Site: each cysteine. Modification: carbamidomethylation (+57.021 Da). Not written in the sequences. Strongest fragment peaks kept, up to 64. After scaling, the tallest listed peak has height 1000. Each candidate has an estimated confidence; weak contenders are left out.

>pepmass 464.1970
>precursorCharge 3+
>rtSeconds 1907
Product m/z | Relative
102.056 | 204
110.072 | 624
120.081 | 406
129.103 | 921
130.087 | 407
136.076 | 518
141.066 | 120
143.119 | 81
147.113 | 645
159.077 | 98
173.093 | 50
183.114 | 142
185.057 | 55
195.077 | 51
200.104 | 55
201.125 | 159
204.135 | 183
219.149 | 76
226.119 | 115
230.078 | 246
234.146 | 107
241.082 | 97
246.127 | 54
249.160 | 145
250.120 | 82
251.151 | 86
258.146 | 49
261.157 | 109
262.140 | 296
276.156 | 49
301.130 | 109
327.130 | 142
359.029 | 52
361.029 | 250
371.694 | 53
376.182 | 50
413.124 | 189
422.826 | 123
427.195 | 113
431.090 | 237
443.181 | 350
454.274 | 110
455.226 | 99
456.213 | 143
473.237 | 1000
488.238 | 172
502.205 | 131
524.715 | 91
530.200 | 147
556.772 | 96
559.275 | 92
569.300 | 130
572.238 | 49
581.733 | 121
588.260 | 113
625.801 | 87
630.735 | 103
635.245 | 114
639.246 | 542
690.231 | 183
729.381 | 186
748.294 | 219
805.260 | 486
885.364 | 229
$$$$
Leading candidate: IDNYHCDPNDK
Confidence in the match: secure, 99%
Formula: C57H83N17O22S
Monoisotopic mass: 1389.5619 Da
Precursor mass error: +5.2 ppm
Share of listed intensity explained: 60%
Cleavages seen: 10 of 10
Species: Homo sapiens
Stretches of unproven order: none
Labelled peaks: y1 (147.113), y2 (262.140), y3 (376.182), y4 (473.237), y5 (588.260), y6 (748.294), y7 (885.364), y7 2+ (443.181), y8 2+ (524.715), y9 2+ (581.733), y10 2+ (639.246), y1-H2O (129.103), y1-NH3 (130.087), y4-H2O (455.226), y4-NH3 (456.213), y10-NH3 2+ (630.735), a2 (201.125), internal DN (230.078), internal YH (301.130), internal DPN (327.130), internal HCD (413.124), internal DNYH (530.200), imm H (110.072), imm Y (136.076)

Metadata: Organism of origin: Homo sapiens. The sample: material: colorectal tissue, microdissected cells (FFPE); clinical group: adenoma. Fragmentation used: HCD.